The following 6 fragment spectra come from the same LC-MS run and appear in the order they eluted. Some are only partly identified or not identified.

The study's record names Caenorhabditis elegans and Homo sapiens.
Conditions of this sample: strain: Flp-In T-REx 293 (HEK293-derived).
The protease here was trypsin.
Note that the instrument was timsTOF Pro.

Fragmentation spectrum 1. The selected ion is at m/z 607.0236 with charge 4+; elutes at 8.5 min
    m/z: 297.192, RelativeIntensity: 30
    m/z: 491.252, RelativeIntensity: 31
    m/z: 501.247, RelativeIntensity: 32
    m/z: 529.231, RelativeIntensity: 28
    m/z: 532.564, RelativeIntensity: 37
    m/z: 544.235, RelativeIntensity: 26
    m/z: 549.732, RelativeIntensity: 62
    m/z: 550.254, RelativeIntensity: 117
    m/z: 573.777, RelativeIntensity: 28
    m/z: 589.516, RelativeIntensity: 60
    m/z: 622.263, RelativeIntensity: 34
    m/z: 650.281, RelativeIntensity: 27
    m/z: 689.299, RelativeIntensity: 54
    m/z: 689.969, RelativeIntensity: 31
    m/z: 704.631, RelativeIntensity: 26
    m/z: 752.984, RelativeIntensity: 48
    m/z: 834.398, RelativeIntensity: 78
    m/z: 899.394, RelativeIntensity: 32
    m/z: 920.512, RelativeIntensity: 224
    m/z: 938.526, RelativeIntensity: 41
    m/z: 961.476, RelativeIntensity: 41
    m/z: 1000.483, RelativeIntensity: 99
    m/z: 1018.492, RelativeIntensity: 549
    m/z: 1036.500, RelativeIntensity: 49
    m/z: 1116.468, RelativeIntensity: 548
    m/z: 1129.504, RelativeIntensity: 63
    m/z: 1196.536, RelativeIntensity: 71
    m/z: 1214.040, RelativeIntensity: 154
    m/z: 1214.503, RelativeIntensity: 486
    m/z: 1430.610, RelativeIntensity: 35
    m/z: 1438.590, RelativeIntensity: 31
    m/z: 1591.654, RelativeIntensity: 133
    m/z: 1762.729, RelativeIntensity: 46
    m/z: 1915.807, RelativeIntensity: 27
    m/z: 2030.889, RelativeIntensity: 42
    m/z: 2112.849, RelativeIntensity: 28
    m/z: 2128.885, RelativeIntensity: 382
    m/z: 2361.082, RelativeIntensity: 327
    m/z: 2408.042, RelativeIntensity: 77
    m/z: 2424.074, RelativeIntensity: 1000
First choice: APKPDGPGGGPGGSHM[Oxidation]GGNYGDDRR (uncertain, 60%)
What each peak is:
- 1591.654: y(15)
- 1762.729: y(18) +GGG
- 2128.885: y(22)
- 752.984: y(23)^3 +K
- 297.192: b(3) +APK
- 834.398: b(10)
- 622.263: b(21)^3
- 544.235: y(4)-17
- 1430.610: y(14)-64
- 491.252: b(5)-18
- 1915.807: b(22)-64

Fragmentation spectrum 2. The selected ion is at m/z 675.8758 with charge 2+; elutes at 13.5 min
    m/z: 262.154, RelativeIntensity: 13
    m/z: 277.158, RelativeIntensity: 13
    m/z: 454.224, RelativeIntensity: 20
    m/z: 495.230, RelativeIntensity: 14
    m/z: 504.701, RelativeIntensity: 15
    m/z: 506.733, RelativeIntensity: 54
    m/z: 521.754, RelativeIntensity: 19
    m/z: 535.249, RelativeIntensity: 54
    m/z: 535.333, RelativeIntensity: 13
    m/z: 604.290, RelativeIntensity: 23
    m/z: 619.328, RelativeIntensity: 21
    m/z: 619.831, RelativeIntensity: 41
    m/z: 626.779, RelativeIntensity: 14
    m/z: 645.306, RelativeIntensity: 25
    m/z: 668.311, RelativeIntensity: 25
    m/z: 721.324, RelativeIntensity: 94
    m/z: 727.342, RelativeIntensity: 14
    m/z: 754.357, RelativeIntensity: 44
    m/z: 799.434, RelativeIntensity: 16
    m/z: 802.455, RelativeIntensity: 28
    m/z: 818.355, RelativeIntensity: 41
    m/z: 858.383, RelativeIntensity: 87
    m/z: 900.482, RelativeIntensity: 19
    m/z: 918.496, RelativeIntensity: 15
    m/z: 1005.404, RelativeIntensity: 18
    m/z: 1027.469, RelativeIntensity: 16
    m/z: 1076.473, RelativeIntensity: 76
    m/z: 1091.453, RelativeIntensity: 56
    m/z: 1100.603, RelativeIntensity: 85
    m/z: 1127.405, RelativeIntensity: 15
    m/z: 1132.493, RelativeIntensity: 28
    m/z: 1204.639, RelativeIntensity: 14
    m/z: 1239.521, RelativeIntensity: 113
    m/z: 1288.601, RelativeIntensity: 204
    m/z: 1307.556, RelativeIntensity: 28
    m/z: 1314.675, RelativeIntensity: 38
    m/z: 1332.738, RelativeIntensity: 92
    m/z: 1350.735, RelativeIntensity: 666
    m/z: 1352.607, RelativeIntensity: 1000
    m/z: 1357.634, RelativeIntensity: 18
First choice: IHSLTHLDSVTK (probable, 90%)
Elemental formula: C59H99N17O19
Explained intensity: 27%
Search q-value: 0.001
Protein: Lys-63-specific deubiquitinase BRCC36 (BRCC3, P46736)
Species: Homo sapiens
Stretches of unproven order: S3-L4, H6-L7, D8-T11
What each peak is:
- 799.434: y(7)
- 900.482: y(8) +T
- 1100.603: y(10) +SL
- 619.328: y(11)^2 +H
- 802.455: b(7)
- 1204.639: b(11)
- 1350.735: p

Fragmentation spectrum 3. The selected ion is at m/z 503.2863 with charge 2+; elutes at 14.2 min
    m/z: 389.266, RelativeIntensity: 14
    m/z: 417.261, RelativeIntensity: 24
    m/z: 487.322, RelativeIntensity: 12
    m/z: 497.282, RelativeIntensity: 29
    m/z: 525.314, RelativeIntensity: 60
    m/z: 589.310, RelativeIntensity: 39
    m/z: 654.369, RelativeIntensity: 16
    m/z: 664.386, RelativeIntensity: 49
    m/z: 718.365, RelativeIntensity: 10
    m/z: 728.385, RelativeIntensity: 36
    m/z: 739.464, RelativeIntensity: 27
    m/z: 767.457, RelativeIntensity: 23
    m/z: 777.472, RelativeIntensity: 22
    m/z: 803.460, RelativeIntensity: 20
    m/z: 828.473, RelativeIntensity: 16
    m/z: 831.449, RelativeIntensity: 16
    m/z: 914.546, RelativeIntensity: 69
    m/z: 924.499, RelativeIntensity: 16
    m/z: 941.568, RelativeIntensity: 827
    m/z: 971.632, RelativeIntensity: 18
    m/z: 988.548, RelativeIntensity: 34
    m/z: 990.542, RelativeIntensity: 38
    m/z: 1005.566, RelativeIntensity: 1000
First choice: FIRPM[Oxidation]GLR (probable, 90%)
Elemental formula: C45H76N14O10S
Explained intensity: 53%
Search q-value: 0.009
Stretches of unproven order: F1-R3, P4-G6
What each peak is:
- 589.310: y(5)
- 417.261: b(3) +FIR
- 718.365: b(6) +PM[Oxidation]G
- 831.449: b(7) +L
- 525.314: y(5)-64
- 728.385: y(6)-17
- 497.282: b(4)-17
- 654.369: b(6)-64
- 767.457: b(7)-64
- 389.266: a(3)
- 803.460: a(7)
- 1005.566: p

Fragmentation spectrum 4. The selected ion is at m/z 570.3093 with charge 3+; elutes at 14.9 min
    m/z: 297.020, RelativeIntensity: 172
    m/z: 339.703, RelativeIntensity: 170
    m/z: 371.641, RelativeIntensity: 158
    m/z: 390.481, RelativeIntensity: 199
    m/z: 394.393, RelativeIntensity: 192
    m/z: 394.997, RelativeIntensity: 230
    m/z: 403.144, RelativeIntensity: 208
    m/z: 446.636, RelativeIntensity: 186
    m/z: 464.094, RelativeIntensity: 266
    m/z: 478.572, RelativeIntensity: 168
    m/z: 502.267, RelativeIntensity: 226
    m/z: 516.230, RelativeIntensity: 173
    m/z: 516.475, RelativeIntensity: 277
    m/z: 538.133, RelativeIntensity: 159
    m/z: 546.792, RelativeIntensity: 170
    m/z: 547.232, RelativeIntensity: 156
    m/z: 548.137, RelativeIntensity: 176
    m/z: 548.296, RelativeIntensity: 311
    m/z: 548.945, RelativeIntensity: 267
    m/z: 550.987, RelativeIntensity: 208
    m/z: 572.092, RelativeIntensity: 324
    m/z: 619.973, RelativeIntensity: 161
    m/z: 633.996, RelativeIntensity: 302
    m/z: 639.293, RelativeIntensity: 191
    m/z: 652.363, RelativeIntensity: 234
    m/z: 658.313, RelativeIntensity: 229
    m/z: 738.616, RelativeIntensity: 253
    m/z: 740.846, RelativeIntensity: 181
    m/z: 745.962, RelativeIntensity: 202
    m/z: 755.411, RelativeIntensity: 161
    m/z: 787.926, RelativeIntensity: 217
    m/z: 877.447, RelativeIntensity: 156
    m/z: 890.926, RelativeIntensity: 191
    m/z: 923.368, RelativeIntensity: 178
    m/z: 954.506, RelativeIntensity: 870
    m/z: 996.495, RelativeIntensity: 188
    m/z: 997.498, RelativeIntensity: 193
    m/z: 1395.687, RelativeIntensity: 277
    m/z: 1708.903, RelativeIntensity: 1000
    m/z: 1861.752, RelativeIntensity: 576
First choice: KAIHEVFEVGVTSHR (uncertain, 60%)
What each peak is:
- 755.411: y(7)
- 339.703: b(6)^2
- 954.506: b(8) +FE
- 546.792: b(10)-18^2
- 1708.903: p

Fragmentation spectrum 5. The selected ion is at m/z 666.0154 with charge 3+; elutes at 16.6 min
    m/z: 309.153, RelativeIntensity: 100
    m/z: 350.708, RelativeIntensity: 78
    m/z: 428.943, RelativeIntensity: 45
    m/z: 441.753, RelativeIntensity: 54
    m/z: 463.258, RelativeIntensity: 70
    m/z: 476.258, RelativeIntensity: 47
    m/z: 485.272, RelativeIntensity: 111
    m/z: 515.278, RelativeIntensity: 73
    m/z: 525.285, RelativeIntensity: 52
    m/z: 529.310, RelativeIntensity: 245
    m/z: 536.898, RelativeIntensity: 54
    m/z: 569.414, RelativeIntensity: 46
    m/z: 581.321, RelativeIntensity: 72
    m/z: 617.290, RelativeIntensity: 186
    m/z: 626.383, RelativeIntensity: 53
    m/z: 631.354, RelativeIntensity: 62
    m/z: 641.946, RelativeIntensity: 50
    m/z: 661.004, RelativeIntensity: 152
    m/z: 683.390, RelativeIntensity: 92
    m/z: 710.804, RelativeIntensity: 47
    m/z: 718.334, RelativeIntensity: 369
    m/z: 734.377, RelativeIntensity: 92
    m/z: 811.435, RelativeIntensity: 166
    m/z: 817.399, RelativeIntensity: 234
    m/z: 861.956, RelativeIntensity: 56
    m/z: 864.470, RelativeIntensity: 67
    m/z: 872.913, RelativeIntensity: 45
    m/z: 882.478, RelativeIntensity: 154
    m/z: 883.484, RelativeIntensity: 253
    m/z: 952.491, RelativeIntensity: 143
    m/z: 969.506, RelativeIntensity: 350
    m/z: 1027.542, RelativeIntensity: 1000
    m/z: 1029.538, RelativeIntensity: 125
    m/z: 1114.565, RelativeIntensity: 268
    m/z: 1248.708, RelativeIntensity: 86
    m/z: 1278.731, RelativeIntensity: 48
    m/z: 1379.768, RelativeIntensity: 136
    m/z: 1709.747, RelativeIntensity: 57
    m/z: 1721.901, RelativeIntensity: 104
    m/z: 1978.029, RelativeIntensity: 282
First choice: RVSVSPGQASPLVTPEESR (probable, 90%)
Elemental formula: C84H142N26O30
Explained intensity: 67%
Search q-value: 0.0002
Protein: tRNA pseudouridine synthase-like 1 (PUSL1, Q8N0Z8)
Species: Homo sapiens
Stretches of unproven order: R1-S5, P6-G7, P11-L12, P15-R19
What each peak is:
- 617.290: y(5)
- 309.153: y(5)^2
- 718.334: y(6) +T
- 817.399: y(7) +V
- 1027.542: y(9) +PL
- 1114.565: y(10) +S
- 734.377: y(14)^2
- 529.310: b(5)
- 683.390: b(7) +PG
- 811.435: b(8) +Q
- 882.478: b(9) +A
- 969.506: b(10) +S
- 1278.731: b(13) +PLV
- 1379.768: b(14) +T
- 864.470: b(9)-18
- 952.491: b(10)-17
- 476.258: b(10)-18^2
- 581.321: b(12)-18^2
- 631.354: b(13)-17^2

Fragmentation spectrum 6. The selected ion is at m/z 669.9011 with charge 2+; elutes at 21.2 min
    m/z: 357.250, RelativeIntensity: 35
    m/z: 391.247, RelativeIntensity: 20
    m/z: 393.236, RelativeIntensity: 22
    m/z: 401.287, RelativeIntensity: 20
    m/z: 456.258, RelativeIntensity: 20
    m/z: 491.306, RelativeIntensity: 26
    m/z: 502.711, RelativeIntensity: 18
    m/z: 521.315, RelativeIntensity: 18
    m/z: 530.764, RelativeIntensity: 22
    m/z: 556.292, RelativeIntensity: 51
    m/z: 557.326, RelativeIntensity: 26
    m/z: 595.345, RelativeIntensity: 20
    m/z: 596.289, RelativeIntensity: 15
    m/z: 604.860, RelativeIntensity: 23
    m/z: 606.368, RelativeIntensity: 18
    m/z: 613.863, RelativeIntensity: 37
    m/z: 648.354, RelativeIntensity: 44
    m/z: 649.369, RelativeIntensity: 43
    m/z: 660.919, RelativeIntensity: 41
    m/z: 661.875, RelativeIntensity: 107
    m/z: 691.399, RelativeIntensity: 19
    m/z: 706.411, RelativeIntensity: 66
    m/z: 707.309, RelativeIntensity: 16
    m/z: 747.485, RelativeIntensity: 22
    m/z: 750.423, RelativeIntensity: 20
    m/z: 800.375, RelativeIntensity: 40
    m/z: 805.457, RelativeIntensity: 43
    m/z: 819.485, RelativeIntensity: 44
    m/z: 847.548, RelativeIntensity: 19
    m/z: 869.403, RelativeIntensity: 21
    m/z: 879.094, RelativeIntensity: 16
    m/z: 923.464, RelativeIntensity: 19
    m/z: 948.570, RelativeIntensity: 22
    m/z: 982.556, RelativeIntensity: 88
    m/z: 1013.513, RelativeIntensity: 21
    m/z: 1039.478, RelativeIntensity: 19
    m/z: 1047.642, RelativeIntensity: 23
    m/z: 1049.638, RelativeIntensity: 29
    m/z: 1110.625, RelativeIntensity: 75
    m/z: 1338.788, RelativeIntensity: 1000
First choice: KYVTTLLYKPI (probable, 90%)
Elemental formula: C66H107N13O16
Explained intensity: 13%
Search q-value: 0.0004
Stretches of unproven order: K1-Y2, T4-L6, K9-I11
What each peak is:
- 357.250: y(3) +KPI
- 948.570: y(8)
- 1047.642: y(9) +V
- 706.411: b(6)
- 819.485: b(7) +L
- 982.556: b(8) +Y
- 595.345: b(10)-18^2